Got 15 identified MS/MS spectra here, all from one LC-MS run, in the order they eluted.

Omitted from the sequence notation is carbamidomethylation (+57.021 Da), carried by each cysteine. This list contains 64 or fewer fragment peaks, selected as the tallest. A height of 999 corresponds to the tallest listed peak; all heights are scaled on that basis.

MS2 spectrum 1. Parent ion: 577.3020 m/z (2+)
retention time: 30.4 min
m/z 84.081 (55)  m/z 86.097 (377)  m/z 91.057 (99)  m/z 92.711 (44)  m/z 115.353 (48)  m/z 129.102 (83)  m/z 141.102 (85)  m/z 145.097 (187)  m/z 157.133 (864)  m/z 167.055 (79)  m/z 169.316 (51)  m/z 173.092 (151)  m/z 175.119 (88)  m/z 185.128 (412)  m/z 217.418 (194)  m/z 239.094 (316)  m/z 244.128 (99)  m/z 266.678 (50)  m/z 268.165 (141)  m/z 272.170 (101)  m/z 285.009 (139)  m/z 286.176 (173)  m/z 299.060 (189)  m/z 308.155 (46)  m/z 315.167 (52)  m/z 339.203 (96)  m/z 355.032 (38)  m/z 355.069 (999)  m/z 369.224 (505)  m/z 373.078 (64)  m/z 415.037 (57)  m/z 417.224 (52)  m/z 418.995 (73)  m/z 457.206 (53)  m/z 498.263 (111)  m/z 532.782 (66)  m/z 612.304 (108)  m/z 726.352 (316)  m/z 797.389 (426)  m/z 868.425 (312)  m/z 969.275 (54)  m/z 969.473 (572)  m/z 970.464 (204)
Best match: AITAANNEPPR
Confidence: high, 99%
Competing matches: -
Precursor mass error: +0.6 ppm; Bonds covered: 9 of 10; Order taken from the database: A1-I2
Assignments: [(175.12, "y1"), (272.17, "y2"), (369.22, "y3"), (498.26, "y4"), (612.30, "y5"), (726.35, "y6"), (797.39, "y7"), (868.43, "y8"), (969.47, "y9"), (185.13, "b2"), (286.18, "b3"), (532.78, "y10-H2O 2+"), (268.17, "b3-H2O"), (339.20, "b4-H2O"), (157.13, "a2"), (145.10, "internal-TA-CO"), (173.09, "internal-TA"), (244.13, "internal-TAA"), (86.10, "immonium L/I")]

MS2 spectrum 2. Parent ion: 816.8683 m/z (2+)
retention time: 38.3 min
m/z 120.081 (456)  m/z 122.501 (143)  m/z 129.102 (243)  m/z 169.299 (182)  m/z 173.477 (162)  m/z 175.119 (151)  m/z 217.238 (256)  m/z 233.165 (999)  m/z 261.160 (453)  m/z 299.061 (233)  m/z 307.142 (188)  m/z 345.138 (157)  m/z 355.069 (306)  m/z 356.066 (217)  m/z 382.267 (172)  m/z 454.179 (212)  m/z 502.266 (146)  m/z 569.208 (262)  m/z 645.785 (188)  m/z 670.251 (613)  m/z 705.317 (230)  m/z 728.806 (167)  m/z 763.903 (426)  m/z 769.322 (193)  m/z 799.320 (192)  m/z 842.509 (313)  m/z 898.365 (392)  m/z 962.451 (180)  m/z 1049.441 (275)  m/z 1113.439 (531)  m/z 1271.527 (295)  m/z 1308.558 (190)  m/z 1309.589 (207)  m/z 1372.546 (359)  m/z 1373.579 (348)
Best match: LFTGTSQEVTDM(ox)CK
Confidence: high, 99%
Competing matches: -
Precursor mass error: +3.0 ppm; Bonds covered: 9 of 13; Order taken from the database: L1-F2, G4-T5, S6-Q7, C13-K14
Assignments: [(307.14, "y2"), (454.18, "y3"), (569.21, "y4"), (670.25, "y5"), (769.32, "y6"), (898.37, "y7"), (1113.44, "y9"), (1271.53, "y11"), (261.16, "b2"), (129.10, "y1-H2O"), (502.27, "b5-H2O"), (1308.56, "b12-H2O"), (233.17, "a2"), (345.14, "internal-SQE"), (120.08, "immonium F")]

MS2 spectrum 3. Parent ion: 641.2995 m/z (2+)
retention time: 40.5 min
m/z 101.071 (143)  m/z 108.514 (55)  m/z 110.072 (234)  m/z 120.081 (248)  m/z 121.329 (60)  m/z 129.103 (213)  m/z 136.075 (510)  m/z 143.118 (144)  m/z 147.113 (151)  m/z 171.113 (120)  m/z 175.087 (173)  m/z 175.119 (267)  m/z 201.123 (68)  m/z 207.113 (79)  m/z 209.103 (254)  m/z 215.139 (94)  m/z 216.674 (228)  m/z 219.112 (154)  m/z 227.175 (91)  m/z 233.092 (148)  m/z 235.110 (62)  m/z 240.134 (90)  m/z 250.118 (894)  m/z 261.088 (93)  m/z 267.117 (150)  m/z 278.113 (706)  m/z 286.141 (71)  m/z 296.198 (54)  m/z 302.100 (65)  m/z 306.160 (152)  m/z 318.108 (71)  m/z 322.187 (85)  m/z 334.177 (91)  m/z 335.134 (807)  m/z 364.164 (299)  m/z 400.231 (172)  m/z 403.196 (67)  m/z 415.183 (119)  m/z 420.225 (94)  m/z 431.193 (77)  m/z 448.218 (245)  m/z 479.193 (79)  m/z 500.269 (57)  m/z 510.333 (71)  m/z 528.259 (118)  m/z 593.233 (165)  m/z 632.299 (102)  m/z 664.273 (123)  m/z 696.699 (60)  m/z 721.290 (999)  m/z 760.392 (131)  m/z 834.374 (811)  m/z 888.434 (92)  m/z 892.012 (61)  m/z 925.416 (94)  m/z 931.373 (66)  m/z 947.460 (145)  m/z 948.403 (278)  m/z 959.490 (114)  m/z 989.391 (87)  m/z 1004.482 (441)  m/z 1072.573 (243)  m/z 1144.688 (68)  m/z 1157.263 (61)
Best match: NYGLLGANDCGK
Confidence: high, 99%
Competing matches: -
Precursor mass error: +2.0 ppm; Bonds covered: 9 of 11; Order taken from the database: N1-Y2, C10-G11
Assignments: [(147.11, "y1"), (364.16, "y3"), (479.19, "y4"), (593.23, "y5"), (664.27, "y6"), (721.29, "y7"), (834.37, "y8"), (947.46, "y9"), (1004.48, "y10"), (278.11, "b2"), (335.13, "b3"), (448.22, "b4"), (129.10, "y1-H2O"), (261.09, "b2-NH3"), (318.11, "b3-NH3"), (431.19, "b4-NH3"), (250.12, "a2"), (420.23, "a4"), (143.12, "internal-GL-CO"), (171.11, "internal-GL"), (227.18, "internal-LL"), (334.18, "internal-YGL"), (136.08, "immonium Y")]

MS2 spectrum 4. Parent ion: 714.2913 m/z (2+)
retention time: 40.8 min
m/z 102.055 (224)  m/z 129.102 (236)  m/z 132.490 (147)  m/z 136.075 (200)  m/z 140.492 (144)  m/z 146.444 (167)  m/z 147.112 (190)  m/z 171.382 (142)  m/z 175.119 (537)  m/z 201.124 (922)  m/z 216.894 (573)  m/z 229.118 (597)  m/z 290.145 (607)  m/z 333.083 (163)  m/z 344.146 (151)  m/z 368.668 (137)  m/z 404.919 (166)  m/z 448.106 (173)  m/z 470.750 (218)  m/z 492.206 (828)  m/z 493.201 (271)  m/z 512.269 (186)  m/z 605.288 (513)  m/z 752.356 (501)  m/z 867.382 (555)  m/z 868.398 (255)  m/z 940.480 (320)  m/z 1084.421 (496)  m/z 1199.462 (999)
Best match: VEDGCDFISDDR
Confidence: high, 99%
Competing matches: -
Precursor mass error: +0.7 ppm; Bonds covered: 8 of 11; Order taken from the database: V1-E2, G4-C5, S9-D10
Assignments: [(175.12, "y1"), (290.15, "y2"), (492.21, "y4"), (605.29, "y5"), (752.36, "y6"), (867.38, "y7"), (1199.46, "y10"), (229.12, "b2"), (344.15, "b3"), (201.12, "a2"), (102.06, "immonium E")]

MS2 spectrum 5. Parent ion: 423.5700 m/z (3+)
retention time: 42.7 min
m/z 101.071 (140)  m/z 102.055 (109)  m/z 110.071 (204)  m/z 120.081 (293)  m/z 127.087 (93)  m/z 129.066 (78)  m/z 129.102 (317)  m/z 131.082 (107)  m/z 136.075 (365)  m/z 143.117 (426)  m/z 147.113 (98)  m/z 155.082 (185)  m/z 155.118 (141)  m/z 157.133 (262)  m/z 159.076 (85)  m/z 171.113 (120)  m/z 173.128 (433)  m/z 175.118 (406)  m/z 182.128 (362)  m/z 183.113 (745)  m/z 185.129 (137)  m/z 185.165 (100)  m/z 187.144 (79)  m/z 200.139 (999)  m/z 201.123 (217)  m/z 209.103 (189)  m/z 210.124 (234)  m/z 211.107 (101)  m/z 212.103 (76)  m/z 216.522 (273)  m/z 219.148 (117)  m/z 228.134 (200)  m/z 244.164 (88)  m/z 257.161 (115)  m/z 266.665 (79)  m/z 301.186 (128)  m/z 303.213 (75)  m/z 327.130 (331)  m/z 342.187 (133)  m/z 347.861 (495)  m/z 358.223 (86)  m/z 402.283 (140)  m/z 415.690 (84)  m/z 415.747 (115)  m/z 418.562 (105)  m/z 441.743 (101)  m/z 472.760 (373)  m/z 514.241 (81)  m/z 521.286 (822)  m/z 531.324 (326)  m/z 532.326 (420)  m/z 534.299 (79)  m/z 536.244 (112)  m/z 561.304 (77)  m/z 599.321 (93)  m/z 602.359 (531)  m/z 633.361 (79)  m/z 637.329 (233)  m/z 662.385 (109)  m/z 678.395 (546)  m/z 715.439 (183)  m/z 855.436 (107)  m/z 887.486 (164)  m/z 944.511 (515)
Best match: QVPGGDLAEVKR
Confidence: high, 99%
Competing matches: -
Precursor mass error: -0.2 ppm; Bonds covered: 9 of 11; Order taken from the database: Q1-V2, G5-D6
Assignments: [(175.12, "y1"), (303.21, "y2"), (402.28, "y3"), (531.32, "y4"), (602.36, "y5"), (715.44, "y6"), (358.22, "y6 2+"), (887.49, "y8"), (944.51, "y9"), (472.76, "y9 2+"), (521.29, "y10 2+"), (347.86, "y10 3+"), (228.13, "b2"), (257.16, "y4-H2O 2+"), (210.12, "b2-H2O"), (211.11, "b2-NH3"), (536.24, "b6-H2O"), (101.07, "a1"), (200.14, "a2"), (212.10, "internal-PGG"), (327.13, "internal-PGGD"), (102.06, "immonium E")]

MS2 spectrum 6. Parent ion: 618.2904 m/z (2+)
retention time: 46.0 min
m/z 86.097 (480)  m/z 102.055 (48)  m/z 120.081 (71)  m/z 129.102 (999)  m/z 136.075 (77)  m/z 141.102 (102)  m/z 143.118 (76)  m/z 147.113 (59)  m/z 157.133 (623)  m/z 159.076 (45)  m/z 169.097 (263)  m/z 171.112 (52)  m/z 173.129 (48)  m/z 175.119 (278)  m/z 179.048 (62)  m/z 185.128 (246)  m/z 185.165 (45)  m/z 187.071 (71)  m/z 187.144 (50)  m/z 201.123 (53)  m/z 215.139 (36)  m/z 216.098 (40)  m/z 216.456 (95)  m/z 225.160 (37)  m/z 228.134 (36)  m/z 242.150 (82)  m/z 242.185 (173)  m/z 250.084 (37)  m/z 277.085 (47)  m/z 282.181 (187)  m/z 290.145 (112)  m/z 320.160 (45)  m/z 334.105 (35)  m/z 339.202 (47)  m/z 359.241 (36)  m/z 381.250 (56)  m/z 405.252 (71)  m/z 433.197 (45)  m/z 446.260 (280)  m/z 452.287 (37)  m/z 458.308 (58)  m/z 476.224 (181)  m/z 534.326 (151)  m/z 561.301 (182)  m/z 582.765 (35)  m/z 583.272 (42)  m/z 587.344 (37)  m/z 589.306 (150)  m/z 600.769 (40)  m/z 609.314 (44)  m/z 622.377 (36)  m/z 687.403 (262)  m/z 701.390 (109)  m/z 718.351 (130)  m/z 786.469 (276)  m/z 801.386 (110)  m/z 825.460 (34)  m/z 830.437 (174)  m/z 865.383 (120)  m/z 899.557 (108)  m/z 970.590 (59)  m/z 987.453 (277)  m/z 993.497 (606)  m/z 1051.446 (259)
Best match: ALGEM(ox)ELWDR
Confidence: high, 99%
Competing matches: -
Precursor mass error: +0.8 ppm; Bonds covered: 9 of 9; Order taken from the database: none
Assignments: [(175.12, "y1"), (290.15, "y2"), (476.22, "y3"), (589.31, "y4"), (718.35, "y5"), (865.38, "y6"), (433.20, "y6 2+"), (1051.45, "y8"), (582.77, "y9 2+"), (185.13, "b2"), (242.15, "b3"), (801.39, "y6-CH4SO"), (987.45, "y8-CH4SO"), (583.27, "b6-CH4SO"), (157.13, "a2"), (334.11, "internal-GEM(ox)"), (86.10, "immonium L/I"), (102.06, "immonium E")]

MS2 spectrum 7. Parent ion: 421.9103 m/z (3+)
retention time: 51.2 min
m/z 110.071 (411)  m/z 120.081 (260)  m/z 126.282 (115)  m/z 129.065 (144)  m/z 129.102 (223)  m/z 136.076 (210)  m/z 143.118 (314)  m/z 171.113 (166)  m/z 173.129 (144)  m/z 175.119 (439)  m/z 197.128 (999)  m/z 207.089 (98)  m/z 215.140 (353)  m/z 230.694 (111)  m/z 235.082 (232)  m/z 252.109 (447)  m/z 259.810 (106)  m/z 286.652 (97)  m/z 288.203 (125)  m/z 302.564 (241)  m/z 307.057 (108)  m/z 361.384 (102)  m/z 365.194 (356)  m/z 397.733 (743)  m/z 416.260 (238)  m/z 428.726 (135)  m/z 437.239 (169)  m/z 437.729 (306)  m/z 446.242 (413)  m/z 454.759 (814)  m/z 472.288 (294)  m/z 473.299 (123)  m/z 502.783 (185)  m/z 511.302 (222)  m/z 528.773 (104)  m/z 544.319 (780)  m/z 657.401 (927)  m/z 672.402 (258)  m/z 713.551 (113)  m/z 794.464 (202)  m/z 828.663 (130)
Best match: ELINHIQQLR
Confidence: high, 99%
Competing matches: -
Precursor mass error: -0.4 ppm; Bonds covered: 8 of 9; Order taken from the database: E1-L2
Assignments: [(175.12, "y1"), (288.20, "y2"), (416.26, "y3"), (544.32, "y4"), (657.40, "y5"), (794.46, "y6"), (397.73, "y6 2+"), (454.76, "y7 2+"), (511.30, "y8 2+"), (446.24, "y7-NH3 2+"), (502.78, "y8-NH3 2+"), (215.14, "a2"), (252.11, "internal-NH"), (365.19, "internal-INH"), (110.07, "immonium H")]

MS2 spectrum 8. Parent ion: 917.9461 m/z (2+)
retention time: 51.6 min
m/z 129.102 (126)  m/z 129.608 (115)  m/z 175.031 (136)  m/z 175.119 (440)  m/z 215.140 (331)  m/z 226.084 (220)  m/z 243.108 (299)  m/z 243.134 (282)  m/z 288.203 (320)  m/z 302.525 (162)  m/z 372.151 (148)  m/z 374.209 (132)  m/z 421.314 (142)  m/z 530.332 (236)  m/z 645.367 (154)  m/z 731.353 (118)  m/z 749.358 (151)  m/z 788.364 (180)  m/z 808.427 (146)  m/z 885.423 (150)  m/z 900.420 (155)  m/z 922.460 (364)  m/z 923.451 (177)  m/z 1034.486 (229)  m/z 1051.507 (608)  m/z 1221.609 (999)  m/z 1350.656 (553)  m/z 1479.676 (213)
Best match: IENQEGLENYDEILR
Confidence: high, 99%
Competing matches: -
Precursor mass error: +1.7 ppm; Bonds covered: 10 of 14; Order taken from the database: I1-E2, N3-Q4, G6-L7, E12-I13
Assignments: [(175.12, "y1"), (288.20, "y2"), (530.33, "y4"), (645.37, "y5"), (808.43, "y6"), (922.46, "y7"), (1051.51, "y8"), (1221.61, "y10"), (1350.66, "y11"), (243.13, "b2"), (1034.49, "y8-NH3"), (731.35, "y12-NH3 2+"), (788.36, "y13-NH3 2+"), (215.14, "a2"), (243.11, "internal-NQ"), (372.15, "internal-ENQ")]

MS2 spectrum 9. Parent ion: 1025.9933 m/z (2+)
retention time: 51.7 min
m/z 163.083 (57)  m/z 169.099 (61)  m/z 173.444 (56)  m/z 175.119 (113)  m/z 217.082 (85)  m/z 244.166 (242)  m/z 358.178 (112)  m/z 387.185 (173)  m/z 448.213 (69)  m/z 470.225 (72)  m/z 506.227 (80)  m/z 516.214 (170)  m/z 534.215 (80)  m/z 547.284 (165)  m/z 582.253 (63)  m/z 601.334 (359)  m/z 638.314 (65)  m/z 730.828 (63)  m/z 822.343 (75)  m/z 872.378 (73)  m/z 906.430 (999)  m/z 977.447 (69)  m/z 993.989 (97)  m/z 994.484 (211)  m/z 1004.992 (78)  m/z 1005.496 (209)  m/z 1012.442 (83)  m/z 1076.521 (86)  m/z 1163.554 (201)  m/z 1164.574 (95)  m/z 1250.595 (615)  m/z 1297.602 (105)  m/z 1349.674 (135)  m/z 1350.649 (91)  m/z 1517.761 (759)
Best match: SELGM(ox)PAVSSAVPFDVSGER
Confidence: high, 99%
Competing matches: -
Precursor mass error: +2.1 ppm; Bonds covered: 12 of 19; Order taken from the database: S1-E2, L3-G4, P6-A7, P13-D15, S17-E19
Assignments: [(175.12, "y1"), (448.21, "y4"), (547.28, "y5"), (906.43, "y8"), (1005.50, "y9"), (1076.52, "y10"), (1163.55, "y11"), (1250.60, "y12"), (1349.67, "y13"), (1517.76, "y15"), (217.08, "b2"), (387.19, "b4"), (534.22, "b5"), (470.23, "b5-CH4SO"), (516.21, "b5-H2O"), (638.31, "b7-CH4SO"), (506.23, "a5"), (993.99, "p-CH4SO 2+"), (994.48, "p-CH4SO 2+ M+1")]

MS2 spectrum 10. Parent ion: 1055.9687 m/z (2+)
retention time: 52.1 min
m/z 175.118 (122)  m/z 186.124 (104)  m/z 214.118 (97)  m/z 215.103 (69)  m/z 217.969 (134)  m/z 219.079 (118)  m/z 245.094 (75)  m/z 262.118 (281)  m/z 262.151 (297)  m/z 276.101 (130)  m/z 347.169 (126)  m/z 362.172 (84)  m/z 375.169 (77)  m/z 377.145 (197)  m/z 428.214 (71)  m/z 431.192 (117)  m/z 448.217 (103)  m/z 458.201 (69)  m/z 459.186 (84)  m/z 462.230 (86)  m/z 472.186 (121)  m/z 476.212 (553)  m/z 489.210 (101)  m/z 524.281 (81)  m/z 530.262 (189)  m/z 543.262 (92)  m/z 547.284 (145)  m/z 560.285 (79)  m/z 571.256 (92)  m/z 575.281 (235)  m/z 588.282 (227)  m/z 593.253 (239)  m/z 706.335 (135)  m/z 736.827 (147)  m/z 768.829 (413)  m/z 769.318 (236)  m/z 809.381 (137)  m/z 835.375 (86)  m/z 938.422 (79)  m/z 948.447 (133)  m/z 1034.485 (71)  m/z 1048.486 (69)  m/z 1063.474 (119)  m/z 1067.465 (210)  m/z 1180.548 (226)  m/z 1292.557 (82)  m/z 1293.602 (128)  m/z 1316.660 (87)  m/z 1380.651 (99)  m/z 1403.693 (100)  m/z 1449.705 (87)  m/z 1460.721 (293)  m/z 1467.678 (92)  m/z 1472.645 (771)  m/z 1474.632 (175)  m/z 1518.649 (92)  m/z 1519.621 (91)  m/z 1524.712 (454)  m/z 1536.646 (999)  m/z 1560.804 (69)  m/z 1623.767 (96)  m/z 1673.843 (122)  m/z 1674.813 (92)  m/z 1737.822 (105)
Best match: VDFNVPM(ox)NDDLEITDDSR
Confidence: high, 99%
Competing matches: -
Precursor mass error: +3.2 ppm; Bonds covered: 11 of 17; Order taken from the database: V1-D2, P6-M7, N8-D9, D10-L11, T14-D16
Assignments: [(175.12, "y1"), (262.15, "y2"), (593.25, "y5"), (706.34, "y6"), (835.38, "y7"), (1063.47, "y9"), (1292.56, "y11"), (1536.65, "y13"), (768.83, "y13 2+"), (215.10, "b2"), (362.17, "b3"), (476.21, "b4"), (575.28, "b5"), (1472.65, "y13-CH4SO"), (1519.62, "y13-NH3"), (736.83, "y13-CH4SO 2+"), (458.20, "b4-H2O"), (459.19, "b4-NH3"), (448.22, "a4"), (547.28, "a5"), (377.15, "internal-DFN")]

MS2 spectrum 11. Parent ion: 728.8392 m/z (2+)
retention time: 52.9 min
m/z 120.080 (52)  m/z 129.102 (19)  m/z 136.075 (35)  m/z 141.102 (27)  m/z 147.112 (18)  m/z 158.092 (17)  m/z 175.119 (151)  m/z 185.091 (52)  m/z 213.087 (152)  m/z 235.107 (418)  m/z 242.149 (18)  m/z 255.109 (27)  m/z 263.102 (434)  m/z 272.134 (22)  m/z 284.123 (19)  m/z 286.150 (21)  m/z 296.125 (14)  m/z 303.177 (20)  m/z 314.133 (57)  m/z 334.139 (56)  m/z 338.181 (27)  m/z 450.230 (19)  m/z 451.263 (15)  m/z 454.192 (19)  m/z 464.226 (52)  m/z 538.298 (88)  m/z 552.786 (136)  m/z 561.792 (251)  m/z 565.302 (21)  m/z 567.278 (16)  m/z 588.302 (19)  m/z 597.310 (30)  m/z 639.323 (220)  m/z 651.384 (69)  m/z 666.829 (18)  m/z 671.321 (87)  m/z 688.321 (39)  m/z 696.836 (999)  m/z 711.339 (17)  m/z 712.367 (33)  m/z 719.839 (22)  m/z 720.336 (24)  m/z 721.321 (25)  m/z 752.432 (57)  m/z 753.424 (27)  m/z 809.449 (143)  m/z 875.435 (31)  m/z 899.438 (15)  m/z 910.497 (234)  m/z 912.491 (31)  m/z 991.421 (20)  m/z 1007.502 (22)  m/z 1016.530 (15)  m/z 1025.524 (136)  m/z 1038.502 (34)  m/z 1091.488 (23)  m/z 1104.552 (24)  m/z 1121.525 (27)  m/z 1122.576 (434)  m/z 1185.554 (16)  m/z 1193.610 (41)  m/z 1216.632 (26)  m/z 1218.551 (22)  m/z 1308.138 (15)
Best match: DRM(ox)YYFYVQR
Confidence: fairly high, 90%
Competing matches: -
Precursor mass error: +2.3 ppm; Bonds covered: 8 of 9; Order taken from the database: Y7-V8
Assignments: [(175.12, "y1"), (303.18, "y2"), (565.30, "y4"), (712.37, "y5"), (875.44, "y6"), (1038.50, "y7"), (671.32, "y9 2+"), (272.13, "b2"), (158.09, "y1-NH3"), (286.15, "y2-NH3"), (639.32, "y9-CH4SO 2+"), (255.11, "b2-NH3"), (991.42, "b7-CH4SO"), (1218.55, "b9-CH4SO"), (696.84, "p-CH4SO 2+"), (719.84, "p-H2O 2+"), (120.08, "immonium F"), (136.08, "immonium Y"), (720.34, "p-H2O 2+ M+1")]

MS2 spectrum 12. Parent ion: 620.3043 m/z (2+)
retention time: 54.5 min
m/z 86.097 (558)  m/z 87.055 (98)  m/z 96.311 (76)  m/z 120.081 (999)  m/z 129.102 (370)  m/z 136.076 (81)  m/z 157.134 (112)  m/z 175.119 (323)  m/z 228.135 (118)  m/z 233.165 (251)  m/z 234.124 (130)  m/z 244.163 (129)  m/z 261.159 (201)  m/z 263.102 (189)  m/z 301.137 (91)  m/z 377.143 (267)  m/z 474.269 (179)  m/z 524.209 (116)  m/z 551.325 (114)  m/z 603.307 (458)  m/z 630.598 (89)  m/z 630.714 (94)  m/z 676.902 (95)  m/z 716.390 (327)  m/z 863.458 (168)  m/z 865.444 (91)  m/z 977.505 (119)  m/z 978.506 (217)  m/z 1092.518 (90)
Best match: FDNFIEAIDR
Confidence: high, 99%
Competing matches: -
Precursor mass error: +0.7 ppm; Bonds covered: 7 of 9; Order taken from the database: A7-D9
Assignments: [(175.12, "y1"), (474.27, "y4"), (603.31, "y5"), (716.39, "y6"), (863.46, "y7"), (977.51, "y8"), (1092.52, "y9"), (263.10, "b2"), (377.14, "b3"), (524.21, "b4"), (233.17, "internal-FI-CO"), (261.16, "internal-FI"), (86.10, "immonium L/I"), (87.06, "immonium N"), (120.08, "immonium F")]

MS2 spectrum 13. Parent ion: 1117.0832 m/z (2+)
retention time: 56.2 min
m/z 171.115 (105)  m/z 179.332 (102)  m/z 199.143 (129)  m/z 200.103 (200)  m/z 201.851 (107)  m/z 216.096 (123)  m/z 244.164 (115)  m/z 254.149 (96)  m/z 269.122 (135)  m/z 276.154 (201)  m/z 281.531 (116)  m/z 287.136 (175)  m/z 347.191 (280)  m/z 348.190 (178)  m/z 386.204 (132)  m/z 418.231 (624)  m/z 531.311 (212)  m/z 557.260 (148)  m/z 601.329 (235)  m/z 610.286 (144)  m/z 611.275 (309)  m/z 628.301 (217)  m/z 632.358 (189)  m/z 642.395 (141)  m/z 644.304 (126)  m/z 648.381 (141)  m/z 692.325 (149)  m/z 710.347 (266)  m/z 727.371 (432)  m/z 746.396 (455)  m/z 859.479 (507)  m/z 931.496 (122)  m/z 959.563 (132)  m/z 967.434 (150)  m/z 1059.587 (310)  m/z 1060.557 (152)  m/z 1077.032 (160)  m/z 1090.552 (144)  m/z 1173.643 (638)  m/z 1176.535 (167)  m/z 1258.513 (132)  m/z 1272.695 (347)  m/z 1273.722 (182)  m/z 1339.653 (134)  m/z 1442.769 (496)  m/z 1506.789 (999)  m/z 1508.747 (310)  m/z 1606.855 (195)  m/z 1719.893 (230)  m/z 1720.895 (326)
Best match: AVGSAQNVSM(ox)VNTVLNTIAAEK
Confidence: high, 99%
Competing matches: -
Precursor mass error: +4.4 ppm; Bonds covered: 15 of 21; Order taken from the database: A1-V2, G3-A5, S9-M10, T13-V14, E21-K22
Assignments: [(276.15, "y2"), (347.19, "y3"), (418.23, "y4"), (531.31, "y5"), (632.36, "y6"), (746.40, "y7"), (859.48, "y8"), (1059.59, "y10"), (1173.64, "y11"), (1272.70, "y12"), (1506.79, "y14"), (1719.89, "y16"), (171.12, "b2"), (386.20, "b5"), (628.30, "b7"), (727.37, "b8"), (610.29, "b7-H2O"), (611.28, "b7-NH3"), (710.35, "b8-NH3"), (200.10, "internal-AQ"), (216.10, "internal-NT"), (269.12, "internal-SAQ-H2O"), (287.14, "internal-SAQ"), (1720.90, "y16 M+1")]

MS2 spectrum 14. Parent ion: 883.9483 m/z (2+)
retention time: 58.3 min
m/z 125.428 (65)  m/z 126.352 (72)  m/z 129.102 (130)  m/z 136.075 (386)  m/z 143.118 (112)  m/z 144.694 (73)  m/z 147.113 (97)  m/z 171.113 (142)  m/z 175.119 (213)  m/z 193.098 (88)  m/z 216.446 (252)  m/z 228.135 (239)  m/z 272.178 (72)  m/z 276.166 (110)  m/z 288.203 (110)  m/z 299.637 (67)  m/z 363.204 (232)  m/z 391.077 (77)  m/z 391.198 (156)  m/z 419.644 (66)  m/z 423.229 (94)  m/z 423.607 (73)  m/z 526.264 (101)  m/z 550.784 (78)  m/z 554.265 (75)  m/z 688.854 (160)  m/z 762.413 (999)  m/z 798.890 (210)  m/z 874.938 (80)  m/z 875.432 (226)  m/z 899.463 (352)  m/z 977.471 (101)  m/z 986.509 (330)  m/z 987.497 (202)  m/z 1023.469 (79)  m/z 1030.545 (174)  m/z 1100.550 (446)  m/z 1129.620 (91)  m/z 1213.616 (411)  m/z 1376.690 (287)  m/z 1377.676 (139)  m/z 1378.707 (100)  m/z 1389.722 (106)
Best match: AVGYYLNSHPELFTR
Confidence: high, 99%
Competing matches: -
Precursor mass error: +1.9 ppm; Bonds covered: 11 of 14; Order taken from the database: A1-V2, P10-L12
Assignments: [(175.12, "y1"), (276.17, "y2"), (423.23, "y3"), (762.41, "y6"), (899.46, "y7"), (986.51, "y8"), (1100.55, "y9"), (550.78, "y9 2+"), (1213.62, "y10"), (1376.69, "y11"), (688.85, "y11 2+"), (798.89, "y13 2+"), (171.11, "b2"), (228.14, "b3"), (391.20, "b4"), (554.27, "b5"), (143.12, "a2"), (363.20, "a4"), (526.26, "a5"), (874.94, "p-H2O 2+"), (875.43, "p-NH3 2+"), (136.08, "immonium Y")]

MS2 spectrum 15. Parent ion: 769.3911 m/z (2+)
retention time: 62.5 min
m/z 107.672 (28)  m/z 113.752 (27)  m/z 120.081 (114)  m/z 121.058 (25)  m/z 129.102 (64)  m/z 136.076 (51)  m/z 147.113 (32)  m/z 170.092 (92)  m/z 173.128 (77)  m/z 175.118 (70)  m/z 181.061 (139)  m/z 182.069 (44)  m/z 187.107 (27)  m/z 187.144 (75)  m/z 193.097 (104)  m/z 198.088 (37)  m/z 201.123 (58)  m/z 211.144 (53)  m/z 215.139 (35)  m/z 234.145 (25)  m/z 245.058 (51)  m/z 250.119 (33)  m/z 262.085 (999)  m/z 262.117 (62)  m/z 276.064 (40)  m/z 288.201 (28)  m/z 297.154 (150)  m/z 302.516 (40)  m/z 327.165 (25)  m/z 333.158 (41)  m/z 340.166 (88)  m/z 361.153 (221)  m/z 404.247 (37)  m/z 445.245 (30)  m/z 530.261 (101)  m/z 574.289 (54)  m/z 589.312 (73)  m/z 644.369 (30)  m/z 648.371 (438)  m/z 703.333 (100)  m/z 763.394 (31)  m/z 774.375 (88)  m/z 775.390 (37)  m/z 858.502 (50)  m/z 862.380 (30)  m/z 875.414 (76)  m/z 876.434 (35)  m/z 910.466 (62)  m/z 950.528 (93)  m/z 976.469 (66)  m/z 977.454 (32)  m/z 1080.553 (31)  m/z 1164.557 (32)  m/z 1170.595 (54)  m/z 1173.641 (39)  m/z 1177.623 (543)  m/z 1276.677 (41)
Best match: NM(ox)VPGLFDPFGLSK
Confidence: high, 99%
Competing matches: -
Precursor mass error: +1.9 ppm; Bonds covered: 9 of 13; Order taken from the database: N1-M2, G5-L6, P9-F10, G11-L12
Assignments: [(147.11, "y1"), (234.15, "y2"), (404.25, "y4"), (648.37, "y6"), (763.39, "y7"), (910.47, "y8"), (1080.55, "y10"), (1177.62, "y11"), (589.31, "y11 2+"), (1276.68, "y12"), (262.09, "b2"), (361.15, "b3"), (775.39, "b7"), (129.10, "y1-H2O"), (198.09, "b2-CH4SO"), (245.06, "b2-NH3"), (297.15, "b3-CH4SO"), (333.16, "a3"), (173.13, "internal-LS-CO"), (201.12, "internal-LS"), (530.26, "internal-PGLFD"), (120.08, "immonium F")]

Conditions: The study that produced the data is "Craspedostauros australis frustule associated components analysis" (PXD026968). Source species: Craspedostauros australis. Proteomic characterization of frustule associated components (FACs) from the fouling diatom Craspedostauros australis, to identify the polypeptide (caFAP1) that forms the cell wall coating. Anion-exchange purified FACs were analysed as gel bands, and the whole urea/DTT cell wall extract was analysed in gel pieces. Recorded for this sample: material: frustule (cell wall) extract. Enzyme used for proteolysis: trypsin. The instrument was Q Exactive HF.